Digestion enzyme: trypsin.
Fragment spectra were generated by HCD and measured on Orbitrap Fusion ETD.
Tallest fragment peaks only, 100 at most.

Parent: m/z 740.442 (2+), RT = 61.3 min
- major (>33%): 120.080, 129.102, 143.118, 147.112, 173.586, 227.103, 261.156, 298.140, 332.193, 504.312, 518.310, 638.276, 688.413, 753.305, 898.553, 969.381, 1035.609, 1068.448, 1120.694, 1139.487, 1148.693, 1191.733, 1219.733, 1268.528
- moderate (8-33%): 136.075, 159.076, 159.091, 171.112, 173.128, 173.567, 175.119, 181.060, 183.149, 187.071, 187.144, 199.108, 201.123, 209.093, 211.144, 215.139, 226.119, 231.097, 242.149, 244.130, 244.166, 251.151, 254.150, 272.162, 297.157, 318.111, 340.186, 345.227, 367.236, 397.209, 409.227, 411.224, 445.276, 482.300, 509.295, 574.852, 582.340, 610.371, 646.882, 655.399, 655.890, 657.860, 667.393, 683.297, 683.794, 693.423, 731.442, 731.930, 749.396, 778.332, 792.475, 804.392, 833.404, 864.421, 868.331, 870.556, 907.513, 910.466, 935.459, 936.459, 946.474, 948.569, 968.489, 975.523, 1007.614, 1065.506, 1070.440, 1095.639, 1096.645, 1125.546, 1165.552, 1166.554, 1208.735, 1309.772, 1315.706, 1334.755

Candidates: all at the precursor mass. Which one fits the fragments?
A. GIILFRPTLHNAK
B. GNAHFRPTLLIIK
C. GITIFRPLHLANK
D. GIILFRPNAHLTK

Choose C, GITIFRPLHLANK.

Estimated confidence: 0.99
Labelled peaks: 120.08 (imm(F)); 129.10 (y1-18); 143.12 (a2); 147.11 (y1); 171.11 (b2); 244.13 (y2-17); 244.17 (a3); 254.15 (b3-18); 261.16 (y2); 272.16 (b3); 332.19 (y3); 367.24 (b4-18); 445.28 (y4); 509.30 (b9-18^2); 518.31 (b9^2); 574.85 (b10^2); 582.34 (y5); 610.37 (b11^2); 646.88 (y11-17^2); 655.40 (y11^2); 667.39 (b12^2); 688.41 (b6); 731.44 (p-18^2); 731.93 (p-17^2); 792.48 (y7); 870.56 (a8); 898.55 (b8); 948.57 (y8); 1007.61 (a9); 1035.61 (b9); 1095.64 (y9); 1096.65 (y9 isotope); 1120.69 (a10); 1148.69 (b10); 1191.73 (a11); 1208.74 (y10); 1219.73 (b11); 1309.77 (y11)